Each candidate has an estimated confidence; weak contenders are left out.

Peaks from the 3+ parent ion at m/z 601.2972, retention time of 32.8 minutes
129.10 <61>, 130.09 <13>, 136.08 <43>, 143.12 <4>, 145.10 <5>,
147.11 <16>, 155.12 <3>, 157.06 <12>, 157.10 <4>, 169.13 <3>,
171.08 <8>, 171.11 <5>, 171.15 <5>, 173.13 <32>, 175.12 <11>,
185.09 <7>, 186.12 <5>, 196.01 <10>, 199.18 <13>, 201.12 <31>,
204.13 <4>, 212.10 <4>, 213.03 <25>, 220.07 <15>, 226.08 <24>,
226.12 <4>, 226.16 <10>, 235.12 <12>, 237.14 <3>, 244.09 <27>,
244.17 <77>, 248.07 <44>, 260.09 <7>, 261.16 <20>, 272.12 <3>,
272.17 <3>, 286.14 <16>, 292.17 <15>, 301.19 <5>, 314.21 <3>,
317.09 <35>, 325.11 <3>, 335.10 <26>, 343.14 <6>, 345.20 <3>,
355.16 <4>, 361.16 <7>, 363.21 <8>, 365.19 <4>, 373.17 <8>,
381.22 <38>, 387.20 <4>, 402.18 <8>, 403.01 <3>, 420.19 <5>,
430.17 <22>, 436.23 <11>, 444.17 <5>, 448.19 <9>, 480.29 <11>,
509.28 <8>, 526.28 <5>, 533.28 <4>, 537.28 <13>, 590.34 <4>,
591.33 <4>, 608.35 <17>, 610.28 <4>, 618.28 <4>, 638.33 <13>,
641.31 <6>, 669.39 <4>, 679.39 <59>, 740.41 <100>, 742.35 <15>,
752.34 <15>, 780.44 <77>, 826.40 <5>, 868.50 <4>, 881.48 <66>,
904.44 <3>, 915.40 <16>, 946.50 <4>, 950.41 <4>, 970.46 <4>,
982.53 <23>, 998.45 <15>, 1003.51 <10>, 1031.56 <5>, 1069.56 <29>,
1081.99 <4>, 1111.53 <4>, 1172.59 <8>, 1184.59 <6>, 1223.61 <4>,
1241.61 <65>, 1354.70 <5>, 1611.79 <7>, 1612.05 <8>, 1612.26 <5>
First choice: SC[Carbamidomethyl]SLIGDSTTTAQVHPK (confident)
Modifications: carbamidomethylation on C2
Chemical formula: C74H124N22O28S
Error: +1.2 ppm
Cleavages seen: 15 of 16
Source protein: Putative fad oxidoreductase (A0A3Q0KKL2)
Species: Schistosoma mansoni
Neutral mass: 1800.870 Da
Order not fixed by the main ion series: S1-C2
Fragment assignments: {"y1+": 147.11, "y2+": 244.17, "y3+": 381.22, "y4+": 480.29, "y5+": 608.35, "y6+": 679.39, "y7+": 780.44, "y8+": 881.48, "y9+": 982.53, "y10+": 1069.56, "y11+": 1184.59, "y12+": 1241.61, "y13+": 1354.70, "b2+": 248.07, "b3+": 335.10, "b4+": 448.19, "y1-H2O+": 129.10, "y1-NH3+": 130.09, "y2-H2O+": 226.16, "y3-H2O+": 363.21, "y5-NH3+": 591.33, "y10-H2O++": 526.28, "y12-H2O+": 1223.61, "b3-H2O+": 317.09, "b4-H2O+": 430.17, "a2+": 220.07, "a4+": 420.19, "int. IG-CO": 143.12, "int. IG": 171.11, "int. SL-CO": 173.13, "int. SL": 201.12, "int. HP": 235.12, "int. VH": 237.14, "int. GDS": 260.09, "int. IGD": 286.14, "int. SLI": 314.21, "int. C[Carbamidomethyl]SL-H2O": 343.14, "int. C[Carbamidomethyl]SL": 361.16, "int. QVH": 365.19, "int. IGDS": 373.17, "int. AQVH": 436.23}

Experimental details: The sample was taken from Schistosoma mansoni. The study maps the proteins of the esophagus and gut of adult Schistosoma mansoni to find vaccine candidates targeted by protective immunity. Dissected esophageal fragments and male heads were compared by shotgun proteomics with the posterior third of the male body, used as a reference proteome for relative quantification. Recorded for this sample: material: esophageal fragment; time: adult, 45 days after mouse infection. Digestion was done with trypsin.